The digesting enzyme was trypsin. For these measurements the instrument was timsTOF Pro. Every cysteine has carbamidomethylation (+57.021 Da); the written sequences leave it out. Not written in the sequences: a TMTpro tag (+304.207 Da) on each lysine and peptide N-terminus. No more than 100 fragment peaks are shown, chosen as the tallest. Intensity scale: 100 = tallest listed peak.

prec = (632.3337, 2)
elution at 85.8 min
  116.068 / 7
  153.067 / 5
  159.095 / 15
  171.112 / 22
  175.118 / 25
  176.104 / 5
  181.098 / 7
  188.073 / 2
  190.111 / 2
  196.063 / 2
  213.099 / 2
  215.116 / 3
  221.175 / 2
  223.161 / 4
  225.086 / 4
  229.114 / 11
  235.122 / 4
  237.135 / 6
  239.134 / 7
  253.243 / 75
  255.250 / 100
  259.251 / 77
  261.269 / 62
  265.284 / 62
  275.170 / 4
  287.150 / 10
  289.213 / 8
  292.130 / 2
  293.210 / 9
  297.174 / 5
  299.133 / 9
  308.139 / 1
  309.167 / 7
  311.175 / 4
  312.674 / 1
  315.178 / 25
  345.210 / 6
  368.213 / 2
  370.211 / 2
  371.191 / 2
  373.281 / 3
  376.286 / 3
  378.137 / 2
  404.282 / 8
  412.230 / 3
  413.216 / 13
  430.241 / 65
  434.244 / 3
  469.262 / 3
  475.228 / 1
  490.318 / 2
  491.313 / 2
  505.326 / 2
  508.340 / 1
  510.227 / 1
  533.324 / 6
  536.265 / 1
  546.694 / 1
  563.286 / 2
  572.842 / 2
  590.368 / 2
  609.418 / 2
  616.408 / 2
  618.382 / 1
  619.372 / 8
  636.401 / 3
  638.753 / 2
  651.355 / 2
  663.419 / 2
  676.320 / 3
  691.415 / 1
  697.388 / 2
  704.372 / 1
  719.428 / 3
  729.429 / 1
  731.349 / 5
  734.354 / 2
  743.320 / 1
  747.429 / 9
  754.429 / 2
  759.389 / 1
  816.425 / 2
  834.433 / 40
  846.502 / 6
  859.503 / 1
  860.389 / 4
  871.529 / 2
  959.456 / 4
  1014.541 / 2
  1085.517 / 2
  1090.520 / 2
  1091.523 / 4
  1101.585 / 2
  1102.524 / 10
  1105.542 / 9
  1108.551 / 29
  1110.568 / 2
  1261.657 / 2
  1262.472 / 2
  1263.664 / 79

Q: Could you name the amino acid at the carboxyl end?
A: Arginine [R].

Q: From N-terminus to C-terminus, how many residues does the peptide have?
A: It contains 8 residues.

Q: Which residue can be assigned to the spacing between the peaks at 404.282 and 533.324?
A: The spacing of 129.042 matches glutamate (E), whose residue mass is 129.043.

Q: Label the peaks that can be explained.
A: 175.118 [y1 +R], 430.241 [y4 +PTG], 731.349 [y6 +WD], 860.389 [y7 +E], 404.282 [b1 +V], 533.324 [b2 +E], 834.433 [b4 +WD], 215.116 [y2-NH3], 315.178 [y3-H2O], 412.230 [y4-H2O], 413.216 [y4-NH3], 816.425 [b4-H2O], 376.286 [a1], 505.326 [a2], 691.415 [a3], 1263.664 [p]

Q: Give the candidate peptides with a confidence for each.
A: VEWDPTGR (probable)

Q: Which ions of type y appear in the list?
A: y1, y4, y6 and y7.